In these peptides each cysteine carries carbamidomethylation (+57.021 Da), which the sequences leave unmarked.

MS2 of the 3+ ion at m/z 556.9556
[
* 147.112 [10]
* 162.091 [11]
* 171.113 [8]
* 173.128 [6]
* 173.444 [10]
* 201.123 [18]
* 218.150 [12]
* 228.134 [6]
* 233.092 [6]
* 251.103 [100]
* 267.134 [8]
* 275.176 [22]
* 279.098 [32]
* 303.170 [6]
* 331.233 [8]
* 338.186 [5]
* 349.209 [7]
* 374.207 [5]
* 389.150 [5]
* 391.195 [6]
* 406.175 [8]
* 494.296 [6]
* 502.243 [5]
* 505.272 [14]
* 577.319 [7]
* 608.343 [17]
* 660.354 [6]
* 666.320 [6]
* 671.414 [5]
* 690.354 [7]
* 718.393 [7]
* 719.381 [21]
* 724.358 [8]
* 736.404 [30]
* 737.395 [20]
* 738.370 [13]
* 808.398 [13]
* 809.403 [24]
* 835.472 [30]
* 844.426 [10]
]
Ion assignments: y1 (147.112); y3 (349.209); y5 (577.319); y6 (724.358); y6-CH4SO (660.354)
ID: [+42.0106]-AKLFAAETAM[+15.9949]EVTTK (very weak, 30%)
Measured neutral mass: 1667.845 Da

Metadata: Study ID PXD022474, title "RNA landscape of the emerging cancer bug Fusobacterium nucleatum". The sample was prepared from Fusobacterium nucleatum subsp. nucleatum ATCC 23726. Recorded for this sample: strain: ATCC 23726. Proteolysis was carried out with trypsin. Instrument used: Orbitrap Fusion. Fragmentation used: HCD.